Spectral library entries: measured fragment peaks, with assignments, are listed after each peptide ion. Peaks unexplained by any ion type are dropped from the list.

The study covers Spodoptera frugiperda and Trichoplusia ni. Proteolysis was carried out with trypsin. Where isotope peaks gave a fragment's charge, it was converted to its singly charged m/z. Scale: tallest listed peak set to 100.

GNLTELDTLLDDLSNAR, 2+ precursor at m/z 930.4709
172.071 15 b2
215.139 11 internal LT
368.191 13 b4-H2O
497.239 16 b5-H2O
560.313 14 y5
675.342 21 y6
790.372 48 y7
903.449 73 y8
1117.578 51 y10
1232.619 100 y11
1345.702 51 y12
1474.733 74 y13
Estimated probability: 99%